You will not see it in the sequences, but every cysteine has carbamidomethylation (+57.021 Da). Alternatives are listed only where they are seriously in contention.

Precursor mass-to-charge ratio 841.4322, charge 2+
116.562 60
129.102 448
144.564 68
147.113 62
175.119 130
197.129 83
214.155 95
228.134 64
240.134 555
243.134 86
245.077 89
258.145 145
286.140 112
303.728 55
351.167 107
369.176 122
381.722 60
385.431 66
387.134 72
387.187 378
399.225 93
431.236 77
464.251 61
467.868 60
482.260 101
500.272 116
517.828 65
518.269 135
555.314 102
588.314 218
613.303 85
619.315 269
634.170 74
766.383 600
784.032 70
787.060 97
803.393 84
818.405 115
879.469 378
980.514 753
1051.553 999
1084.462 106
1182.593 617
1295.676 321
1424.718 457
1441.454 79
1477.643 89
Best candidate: EKELMATLFTSGQAR
Confidence: secure, 99%
Modified residues: none | Molecular formula: C72H120N20O24S | Monoisotopic mass: 1680.8505 Da | Share of listed intensity explained: 71% | Protein: Peroxisomal bifunctional enzyme (ehhadh, A0A8C4NT06) | Residues: 251-265 | Precursor neutral mass: 1680.850 Da | Stretches of unproven order: E1-K2, G12-A14
Fragment annotation: y1 at 175.119 | b2-H2O at 240.134 | int EL at 243.134 | b2 at 258.145 | b3-H2O at 369.176 | b3 at 387.187 | y4 at 431.236 | b4-H2O at 482.260 | b4 at 500.272 | y5 at 518.269 | b5-H2O at 613.303 | y6 at 619.315 | y7 at 766.383 | b7 at 803.393 | y8 at 879.469 | y9 at 980.514 | y10 at 1051.553 | y11 at 1182.593 | y12 at 1295.676 | y13 at 1424.718

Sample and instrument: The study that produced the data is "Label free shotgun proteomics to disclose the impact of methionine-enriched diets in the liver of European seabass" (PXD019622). The origin of the sample is Dicentrarchus labrax. Experimental condition: material: liver; time: 85 days of feeding. Cleaved with trypsin. The mass spectrometer used for acquisition was Q Exactive.